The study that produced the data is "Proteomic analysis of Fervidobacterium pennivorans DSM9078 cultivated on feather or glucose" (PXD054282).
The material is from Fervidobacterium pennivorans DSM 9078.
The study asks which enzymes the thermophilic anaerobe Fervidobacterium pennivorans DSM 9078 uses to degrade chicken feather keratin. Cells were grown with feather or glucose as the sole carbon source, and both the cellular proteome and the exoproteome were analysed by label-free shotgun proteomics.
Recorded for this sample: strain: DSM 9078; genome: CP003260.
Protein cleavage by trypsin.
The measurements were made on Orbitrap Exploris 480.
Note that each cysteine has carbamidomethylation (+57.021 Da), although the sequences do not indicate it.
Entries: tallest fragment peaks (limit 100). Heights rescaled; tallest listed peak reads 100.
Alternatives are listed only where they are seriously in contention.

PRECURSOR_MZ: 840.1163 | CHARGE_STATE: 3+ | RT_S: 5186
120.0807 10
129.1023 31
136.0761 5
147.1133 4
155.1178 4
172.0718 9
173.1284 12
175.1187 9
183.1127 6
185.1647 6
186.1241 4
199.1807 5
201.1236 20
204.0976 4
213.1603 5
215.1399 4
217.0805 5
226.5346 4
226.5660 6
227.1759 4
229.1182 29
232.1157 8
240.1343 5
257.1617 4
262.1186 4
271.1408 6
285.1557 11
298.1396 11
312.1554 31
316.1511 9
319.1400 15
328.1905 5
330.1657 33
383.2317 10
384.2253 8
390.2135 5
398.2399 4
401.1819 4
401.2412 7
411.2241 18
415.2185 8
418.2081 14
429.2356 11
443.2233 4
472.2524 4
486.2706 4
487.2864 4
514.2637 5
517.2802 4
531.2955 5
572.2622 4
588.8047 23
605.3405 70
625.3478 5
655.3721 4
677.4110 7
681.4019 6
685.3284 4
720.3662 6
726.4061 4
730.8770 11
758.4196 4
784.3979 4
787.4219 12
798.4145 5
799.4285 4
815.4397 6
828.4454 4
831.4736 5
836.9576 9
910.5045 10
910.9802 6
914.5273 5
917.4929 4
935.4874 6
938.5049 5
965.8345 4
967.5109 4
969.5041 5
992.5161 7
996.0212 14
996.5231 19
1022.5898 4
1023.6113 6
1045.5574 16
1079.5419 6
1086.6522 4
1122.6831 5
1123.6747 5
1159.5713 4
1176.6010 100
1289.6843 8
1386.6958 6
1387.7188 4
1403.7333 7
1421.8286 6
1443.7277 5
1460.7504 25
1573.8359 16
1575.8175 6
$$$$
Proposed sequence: IDTVVGNFVIGNIPSGSKDPYGLR (50%); or IDTVVGNFVIGNLPSGSKDPYGLR (50%)
Measured neutral mass: 2517.327 Da
Marked peaks for the leading candidate:
* 120.0807 = imm. F
* 136.0761 = imm. Y
* 172.0718 = internal GN
* 175.1187 = y1
* 185.1647 = internal VI-CO
* 201.1236 = a2
* 213.1603 = internal VI
* 217.0805 = internal DT
* 229.1182 = b2
* 262.1186 = internal NF
* 271.1408 = internal VGN
* 285.1557 = internal IGN
* 298.1396 = internal DTV-H2O
* 312.1554 = b3-H2O
* 316.1511 = internal DTV
* 319.1400 = internal GNF
* 330.1657 = b3
* 384.2253 = internal VIGN
* 398.2399 = internal IGNI
* 401.2412 = a4
* 411.2241 = b4-H2O
* 415.2185 = internal DTVV
* 418.2081 = internal VGNF
* 429.2356 = b4
* 588.8047 = y11(2+)
* 605.3405 = y5
* 720.3662 = y6
* 730.8770 = y14(2+)
* 787.4219 = y15(2+)
* 828.4454 = y16-NH3(2+)
* 836.9576 = y16(2+)
* 917.4929 = y8-H2O
* 935.4874 = y8
* 967.5109 = y18(2+)
* 992.5161 = y9
* 996.0212 = y19(2+)
* 996.5231 = y19(2+) iso1
* 1045.5574 = y20(2+)
* 1079.5419 = y10
* 1159.5713 = y11-NH3
* 1176.6010 = y11
* 1289.6843 = y12
* 1386.6958 = y13-NH3
* 1403.7333 = y13
* 1443.7277 = y14-NH3
* 1460.7504 = y14
* 1573.8359 = y15